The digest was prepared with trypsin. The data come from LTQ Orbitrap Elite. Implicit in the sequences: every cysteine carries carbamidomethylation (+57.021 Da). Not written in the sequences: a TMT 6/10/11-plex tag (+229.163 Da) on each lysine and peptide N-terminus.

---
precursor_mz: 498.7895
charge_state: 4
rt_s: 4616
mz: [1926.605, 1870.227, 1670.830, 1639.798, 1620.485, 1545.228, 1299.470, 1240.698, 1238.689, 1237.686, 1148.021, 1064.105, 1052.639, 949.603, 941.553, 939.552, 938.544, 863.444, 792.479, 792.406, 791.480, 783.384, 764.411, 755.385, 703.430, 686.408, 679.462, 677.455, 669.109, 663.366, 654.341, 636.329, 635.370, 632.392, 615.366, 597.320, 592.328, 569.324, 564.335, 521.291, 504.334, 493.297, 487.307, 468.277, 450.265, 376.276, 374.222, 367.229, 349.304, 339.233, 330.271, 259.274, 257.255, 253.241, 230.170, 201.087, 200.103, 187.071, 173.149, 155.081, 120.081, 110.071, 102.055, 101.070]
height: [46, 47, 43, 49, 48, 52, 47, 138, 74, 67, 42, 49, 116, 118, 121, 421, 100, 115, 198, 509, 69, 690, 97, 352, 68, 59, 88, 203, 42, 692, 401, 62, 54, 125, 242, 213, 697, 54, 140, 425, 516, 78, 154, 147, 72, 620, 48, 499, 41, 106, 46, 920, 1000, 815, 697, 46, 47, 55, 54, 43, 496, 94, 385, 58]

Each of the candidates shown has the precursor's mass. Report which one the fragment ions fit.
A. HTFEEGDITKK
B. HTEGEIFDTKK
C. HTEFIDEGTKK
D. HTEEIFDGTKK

Option B.

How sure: 99%
Fragment ions: {"imm E": 102.055, "imm H": 110.071, "imm F": 120.081, "intact tag": 230.170, "a1": 339.233, "b1": 367.229, "y1": 376.276, "b2-H2O": 450.265, "b2": 468.277, "a3": 569.324, "b3": 597.320, "b4-H2O": 636.329, "b4": 654.341, "a5": 755.385, "b5": 783.384, "y4": 949.603}